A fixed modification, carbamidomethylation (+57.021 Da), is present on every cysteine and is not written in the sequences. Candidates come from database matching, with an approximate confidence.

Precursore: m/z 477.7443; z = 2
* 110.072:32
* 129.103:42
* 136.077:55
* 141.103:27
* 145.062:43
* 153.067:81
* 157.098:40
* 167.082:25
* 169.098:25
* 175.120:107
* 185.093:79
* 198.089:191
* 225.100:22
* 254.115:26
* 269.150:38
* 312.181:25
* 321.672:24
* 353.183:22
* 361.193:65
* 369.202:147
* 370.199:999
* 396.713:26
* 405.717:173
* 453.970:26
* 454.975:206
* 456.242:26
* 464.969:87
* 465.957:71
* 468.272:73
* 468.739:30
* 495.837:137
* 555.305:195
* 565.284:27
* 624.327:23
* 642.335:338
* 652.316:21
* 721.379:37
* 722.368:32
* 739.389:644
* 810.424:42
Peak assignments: 175.12 (y1 +R), 312.18 (y2 +H), 369.20 (y3 +G), 468.27 (y4 +V), 555.31 (y5 +S), 642.34 (y6 +S), 321.67 (y6(2+)), 739.39 (y7 +P), 370.20 (y7(2+)), 810.42 (y8 +A), 405.72 (y8(2+)), 145.06 (b2 +GS), 269.15 (y5-H2O(2+)), 624.33 (y6-H2O), 721.38 (y7-H2O), 722.37 (y7-NH3), 361.19 (y7-H2O(2+)), 396.71 (y8-H2O(2+)), 198.09 (b3-H2O), 468.74 (precursor-H2O(2+)), 129.10 (int. VG-CO), 141.10 (int. AP-CO), 157.10 (int. VG), 167.08 (int. PS-H2O), 169.10 (int. AP), 185.09 (int. PS), 110.07 (imm(H))
Sequence: GSAPSSVGHR (99%)
Molecular formula: C38H63N15O14 | Calculated mass: 953.4679 Da | Mass error: +6.4 ppm | Share of listed intensity explained: 81% | Bonds covered: 8 of 9

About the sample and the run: Organism(s): Homo sapiens. Fragment ions were generated by HCD.